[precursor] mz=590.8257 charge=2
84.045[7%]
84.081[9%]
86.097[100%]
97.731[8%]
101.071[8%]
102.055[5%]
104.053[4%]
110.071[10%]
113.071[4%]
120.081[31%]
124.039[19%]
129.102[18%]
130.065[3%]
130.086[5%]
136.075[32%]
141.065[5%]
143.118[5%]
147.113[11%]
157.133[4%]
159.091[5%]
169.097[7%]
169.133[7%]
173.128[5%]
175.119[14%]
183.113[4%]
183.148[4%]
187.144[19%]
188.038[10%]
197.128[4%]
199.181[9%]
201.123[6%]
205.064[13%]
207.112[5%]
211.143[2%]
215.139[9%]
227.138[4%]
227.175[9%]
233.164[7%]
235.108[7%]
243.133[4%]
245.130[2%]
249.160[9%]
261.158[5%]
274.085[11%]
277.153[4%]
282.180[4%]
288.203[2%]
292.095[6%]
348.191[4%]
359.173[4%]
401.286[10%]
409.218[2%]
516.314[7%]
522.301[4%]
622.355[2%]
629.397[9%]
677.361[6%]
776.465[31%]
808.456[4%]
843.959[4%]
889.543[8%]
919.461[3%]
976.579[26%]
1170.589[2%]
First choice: GM[+15.9949]SIFLDILR (high)
Mods: oxidation on M2
Share of listed intensity explained: 54%
Backbone bonds with an ion: 8 of 9
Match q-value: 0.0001
Source protein: N-terminal EF-hand calcium-binding protein 1 (Necab1, Q8BG18)
Location: 27-36
Taxon: Mus musculus
Observed mass: 1179.637 Da
Residues the ladder does not order: G1-M2
Labelled peaks: 175.119 -> y1, 288.203 -> y2, 401.286 -> y3, 516.314 -> y4, 629.397 -> y5, 776.465 -> y6, 889.543 -> y7, 976.579 -> y8, 205.064 -> b2, 292.095 -> b3, 141.065 -> b2-CH4SO, 274.085 -> b3-H2O, 173.128 -> int(SI-CO), 183.113 -> int(SI-H2O), 199.181 -> int(IL-CO), 201.123 -> int(SI), 227.175 -> int(IL), 233.164 -> int(IF-CO), 261.158 -> int(IF), 348.191 -> int(SIF), 86.097 -> Imm-L/I, 104.053 -> Imm-M, 120.081 -> Imm-F

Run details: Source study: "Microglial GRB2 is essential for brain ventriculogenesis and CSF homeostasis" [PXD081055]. Source organism: Mus musculus. Digestion enzyme: trypsin. Peptides were fragmented with HCD and the spectra were recorded on Q Exactive Plus.